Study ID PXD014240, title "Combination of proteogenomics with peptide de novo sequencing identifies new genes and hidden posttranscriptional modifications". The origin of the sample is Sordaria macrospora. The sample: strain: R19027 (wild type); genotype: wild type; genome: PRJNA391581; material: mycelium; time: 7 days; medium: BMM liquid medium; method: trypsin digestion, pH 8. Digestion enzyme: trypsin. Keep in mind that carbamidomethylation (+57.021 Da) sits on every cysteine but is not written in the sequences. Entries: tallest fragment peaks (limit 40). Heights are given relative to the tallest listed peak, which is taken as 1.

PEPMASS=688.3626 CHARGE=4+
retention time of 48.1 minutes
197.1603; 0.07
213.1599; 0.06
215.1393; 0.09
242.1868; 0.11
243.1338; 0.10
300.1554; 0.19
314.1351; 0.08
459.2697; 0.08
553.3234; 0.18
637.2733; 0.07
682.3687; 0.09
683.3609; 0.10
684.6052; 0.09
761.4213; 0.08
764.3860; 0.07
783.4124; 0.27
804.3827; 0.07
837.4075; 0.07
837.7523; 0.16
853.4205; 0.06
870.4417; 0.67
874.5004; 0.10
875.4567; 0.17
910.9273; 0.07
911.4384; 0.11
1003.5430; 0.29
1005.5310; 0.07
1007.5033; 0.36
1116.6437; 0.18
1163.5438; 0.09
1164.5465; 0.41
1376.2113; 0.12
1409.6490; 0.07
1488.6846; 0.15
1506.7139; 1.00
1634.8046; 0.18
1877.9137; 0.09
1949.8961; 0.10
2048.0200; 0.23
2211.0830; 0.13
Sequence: KLGELYGLELKPSEWHSTEGHALR
Match probability: 0.99
PTMs: none | Molecular formula: C124H192N34O37 | Error: +0.9 ppm | Bonds covered: 12 of 23 | Protein match: Uncharacterized protein (SMACR_01839, A0A8S9A0M4) | Location: 117-140 | Precursor neutral mass: 2749.421 Da | Residues whose order the peaks leave open: K1-L2, G3-G7, S13-W15, G20-R24
Peak identities: internal EL-CO (215.1393) | b2 (242.1868) | internal EL (243.1338) | internal LGE (300.1554) | internal PSE (314.1351) | y5 (553.3234) | internal PSEWH (637.2733) | y6 (682.3687) | b7 (761.4213) | y7 (783.4124) | y8-NH3 (853.4205) | y8 (870.4417) | b8 (874.5004) | b9 (1003.5430) | y9 (1007.5033) | b10 (1116.6437) | y12 (1409.6490) | y13-H2O (1488.6846) | y13 (1506.7139) | y14 (1634.8046)